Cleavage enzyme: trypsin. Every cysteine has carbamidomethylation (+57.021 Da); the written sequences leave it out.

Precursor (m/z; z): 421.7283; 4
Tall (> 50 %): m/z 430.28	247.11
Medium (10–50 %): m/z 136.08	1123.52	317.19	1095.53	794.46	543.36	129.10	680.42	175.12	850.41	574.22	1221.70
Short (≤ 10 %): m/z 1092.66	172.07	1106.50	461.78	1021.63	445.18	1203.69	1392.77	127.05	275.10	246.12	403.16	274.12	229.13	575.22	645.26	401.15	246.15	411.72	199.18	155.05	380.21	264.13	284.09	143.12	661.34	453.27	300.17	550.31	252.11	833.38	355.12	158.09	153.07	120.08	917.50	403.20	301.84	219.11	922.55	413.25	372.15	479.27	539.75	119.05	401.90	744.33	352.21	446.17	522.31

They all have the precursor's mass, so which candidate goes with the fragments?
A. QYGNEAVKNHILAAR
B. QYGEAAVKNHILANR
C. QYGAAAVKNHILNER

QYGNEAVKNHILAAR, candidate A.

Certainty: 0.99
What each peak is: y1 at 175.12, y2 at 246.15, y3 at 317.19, y4 at 430.28, y5 at 543.36, y6 at 680.42, y7 at 794.46, y8 at 922.55, y8^2+ at 461.78, y9 at 1021.63, y10 at 1092.66, y11 at 1221.70, y13 at 1392.77, y1-NH3 at 158.09, y2-NH3 at 229.13, y3-NH3 at 300.17, y4-NH3 at 413.25, y8-NH3^2+ at 453.27, y11-H2O at 1203.69, b2-H2O at 274.12, b2-NH3 at 275.10, b4-H2O at 445.18, b4-NH3 at 446.17, b5-H2O at 574.22, b5-NH3 at 575.22, b6-H2O at 645.26, b7-H2O at 744.33, b10-H2O at 1123.52, a2 at 264.13, int. GN at 172.07, int. NH at 252.11, int. GNEA at 372.15, int. KNH at 380.21, int. VKNH at 479.27, Y immonium at 136.08